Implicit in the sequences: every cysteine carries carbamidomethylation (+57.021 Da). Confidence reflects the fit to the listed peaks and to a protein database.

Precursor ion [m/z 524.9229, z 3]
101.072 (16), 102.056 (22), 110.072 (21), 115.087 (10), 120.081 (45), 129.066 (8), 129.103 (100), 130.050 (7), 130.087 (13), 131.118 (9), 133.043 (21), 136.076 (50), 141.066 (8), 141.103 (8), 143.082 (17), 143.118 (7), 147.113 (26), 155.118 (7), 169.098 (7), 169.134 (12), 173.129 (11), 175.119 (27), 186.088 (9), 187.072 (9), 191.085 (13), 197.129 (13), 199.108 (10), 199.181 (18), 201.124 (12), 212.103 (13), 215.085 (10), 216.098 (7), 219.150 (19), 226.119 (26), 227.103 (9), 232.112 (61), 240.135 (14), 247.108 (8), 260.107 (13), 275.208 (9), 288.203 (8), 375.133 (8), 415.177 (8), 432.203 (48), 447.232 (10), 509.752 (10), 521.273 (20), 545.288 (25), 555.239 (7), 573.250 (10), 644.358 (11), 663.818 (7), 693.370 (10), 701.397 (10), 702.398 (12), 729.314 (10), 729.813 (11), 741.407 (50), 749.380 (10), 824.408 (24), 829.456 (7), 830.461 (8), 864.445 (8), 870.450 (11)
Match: CVDAEKEPVLPCR (high, 99%)
Mods: only the fixed ones
Formula: C65H109N19O22S2
Calculated monoisotopic mass: 1571.7436 Da
Intensity explained: 28%
Cleavages seen: 8 of 12
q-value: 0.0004
Observed mass: 1571.747 Da
Peak identities: 102.056 Imm-E | 133.043 a1 | 175.119 y1 | 232.112 a2 | 260.107 b2 | 375.133 b3 | 415.177 y3-NH3 | 432.203 y3 | 545.288 y4 | 644.358 y5 | 741.407 y6 | 870.450 y7

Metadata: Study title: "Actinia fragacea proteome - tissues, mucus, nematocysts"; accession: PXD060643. Species sampled: Actinia fragacea. Experimental condition: extract: SDT buffer protein extract, trypsin digest. Proteolysis: trypsin. Instrument: Q Exactive HF (fragmentation by HCD).